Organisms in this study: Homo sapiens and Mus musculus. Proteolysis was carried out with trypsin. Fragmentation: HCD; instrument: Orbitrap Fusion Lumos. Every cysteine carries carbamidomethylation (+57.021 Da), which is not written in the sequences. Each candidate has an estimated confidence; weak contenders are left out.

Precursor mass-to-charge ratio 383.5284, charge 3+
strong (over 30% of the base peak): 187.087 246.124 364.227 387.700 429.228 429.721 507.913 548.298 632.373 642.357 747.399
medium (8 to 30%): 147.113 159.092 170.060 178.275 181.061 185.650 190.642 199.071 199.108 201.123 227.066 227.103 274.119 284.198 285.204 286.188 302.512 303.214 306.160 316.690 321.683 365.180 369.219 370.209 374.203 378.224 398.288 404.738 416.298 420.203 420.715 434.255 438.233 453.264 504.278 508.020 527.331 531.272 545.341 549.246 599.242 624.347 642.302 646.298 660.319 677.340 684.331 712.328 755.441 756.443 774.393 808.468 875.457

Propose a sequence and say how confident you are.
SWQDSERLK
Match probability: 85%
Alternative assignments: SWQDSELRK [10%]
The peaks leave doubt about the order of one residue pair.

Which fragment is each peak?
147.113 [y1 +K], 416.298 [y3 +RL], 545.341 [y4 +E], 632.373 [y5 +S], 316.690 [y5++], 747.399 [y6 +D], 374.203 [y6++], 875.457 [y7 +Q], 438.233 [y7++], 531.272 [y8++ +W], 274.119 [b2 +SW], 527.331 [y4-H2O], 429.228 [y7-H2O++], 429.721 [y7-NH3++], 246.124 [a2], 159.092 [imm(W)]
Probably co-isolated: RKLEDLPENMRK [z=4] - 285.204 [b2], 303.214 [y2], 398.288 [b3], 434.255 [y3], 548.298 [y4], 642.357 [b5], 677.340 [y5], 755.441 [b6], 774.393 [y6]